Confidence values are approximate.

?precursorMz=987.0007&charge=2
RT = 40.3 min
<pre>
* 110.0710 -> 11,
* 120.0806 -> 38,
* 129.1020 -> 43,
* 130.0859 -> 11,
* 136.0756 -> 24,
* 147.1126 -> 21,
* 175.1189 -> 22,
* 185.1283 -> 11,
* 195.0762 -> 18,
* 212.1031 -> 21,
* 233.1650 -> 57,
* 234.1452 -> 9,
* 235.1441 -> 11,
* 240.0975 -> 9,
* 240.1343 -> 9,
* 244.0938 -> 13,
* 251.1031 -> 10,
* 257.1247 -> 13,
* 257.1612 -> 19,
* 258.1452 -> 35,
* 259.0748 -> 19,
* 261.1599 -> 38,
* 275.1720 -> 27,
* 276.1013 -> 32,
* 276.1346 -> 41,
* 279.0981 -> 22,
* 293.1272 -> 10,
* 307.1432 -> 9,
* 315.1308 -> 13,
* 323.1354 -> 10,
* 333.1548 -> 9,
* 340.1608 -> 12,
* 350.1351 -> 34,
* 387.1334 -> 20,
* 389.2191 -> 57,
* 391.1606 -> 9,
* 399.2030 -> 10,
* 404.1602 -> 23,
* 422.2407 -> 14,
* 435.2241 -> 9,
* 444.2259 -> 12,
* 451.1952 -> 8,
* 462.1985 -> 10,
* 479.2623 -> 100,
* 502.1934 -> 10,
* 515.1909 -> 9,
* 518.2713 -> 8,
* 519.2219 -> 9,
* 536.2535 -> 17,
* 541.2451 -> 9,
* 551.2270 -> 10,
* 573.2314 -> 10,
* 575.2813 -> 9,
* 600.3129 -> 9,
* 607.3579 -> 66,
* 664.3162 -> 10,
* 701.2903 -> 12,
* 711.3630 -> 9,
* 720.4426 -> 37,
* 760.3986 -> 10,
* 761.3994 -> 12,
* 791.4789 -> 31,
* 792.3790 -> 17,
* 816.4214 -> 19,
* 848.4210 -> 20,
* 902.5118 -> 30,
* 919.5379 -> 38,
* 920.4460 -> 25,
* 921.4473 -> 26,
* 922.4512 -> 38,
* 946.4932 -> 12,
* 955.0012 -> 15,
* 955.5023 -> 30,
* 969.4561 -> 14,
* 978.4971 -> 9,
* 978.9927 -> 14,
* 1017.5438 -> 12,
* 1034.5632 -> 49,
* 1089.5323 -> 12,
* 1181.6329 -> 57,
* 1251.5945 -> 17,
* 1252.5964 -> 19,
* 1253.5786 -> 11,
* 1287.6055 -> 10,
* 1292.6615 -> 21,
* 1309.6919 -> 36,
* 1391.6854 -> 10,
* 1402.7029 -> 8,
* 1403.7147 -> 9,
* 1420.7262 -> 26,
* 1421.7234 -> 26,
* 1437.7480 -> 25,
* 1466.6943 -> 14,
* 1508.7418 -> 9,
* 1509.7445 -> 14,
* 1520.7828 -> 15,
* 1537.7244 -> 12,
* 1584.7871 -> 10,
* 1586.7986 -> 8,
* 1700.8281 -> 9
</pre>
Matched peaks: 479.2623 is y4, 607.3579 is y5, 1181.6329 is y10, 389.2191 is b3, 233.1650 is a2, 1034.5632 is y9, 129.1020 is y1-H2O, 276.1346 is FQ internal, 919.5379 is y8, 120.0806 is imm. F, 261.1599 is b2, 720.4426 is y6, 1309.6919 is y11, 258.1452 is y2-NH3, 276.1013 is QM[+15.9949] internal, 791.4789 is y7, 955.5023 is precursor-CH4SO^2 13C, 902.5118 is y8-NH3, 275.1720 is y2, 1421.7234 is y12-NH3 13C, 1420.7262 is y12-NH3, 921.4473 is y15-H2O^2, 1437.7480 is y12, 404.1602 is QM[+15.9949]Q internal, 147.1126 is y1, 1292.6615 is y11-NH3, 848.4210 is y14-NH3^2, 257.1612 is y2-H2O, 536.2535 is b4, 792.3790 is b6, 1520.7828 is y13-CH4SO, 955.0012 is precursor-CH4SO^2, 422.2407 is y3, 978.9927 is precursor-NH3^2 13C, 315.1308 is DQA internal, 257.1247 is QQ internal, 244.0938 is DQ internal, 1017.5438 is y9-NH3, 130.0859 is y1-NH3, 185.1283 is AL internal, 551.2270 is FQM[+15.9949]Q internal, 1584.7871 is y13, 664.3162 is b5, 462.1985 is FDQA internal, 519.2219 is QQFD internal, 978.4971 is precursor-NH3^2, 600.3129 is b5-CH4SO, 333.1548 is GFQ internal, 391.1606 is QFD internal
Peptide: LFQM[+15.9949]QQFDQALKGFQK (0.99)
Modified residues: oxidation on M4
Calculated mass: 1971.9877 Da
Precursor mass error: -0.4 ppm
Cleavages seen: 14 of 15
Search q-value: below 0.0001
Precursor neutral mass: 1971.987 Da
Order taken from the database: L1-F2

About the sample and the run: The sample comes from Prevotella intermedia ATCC 25611 = DSM 20706. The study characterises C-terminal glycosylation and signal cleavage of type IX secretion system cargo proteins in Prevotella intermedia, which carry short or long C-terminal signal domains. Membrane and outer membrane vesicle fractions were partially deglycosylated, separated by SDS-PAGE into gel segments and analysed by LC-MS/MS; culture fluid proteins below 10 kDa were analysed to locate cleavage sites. Conditions of this sample: strain: ATCC 25611; medium: brain-heart infusion and tryptic soy broth with hemin, vitamin K and cysteine; time: 24 h growth. The protease here was trypsin. Instrument of acquisition: Orbitrap Fusion Lumos.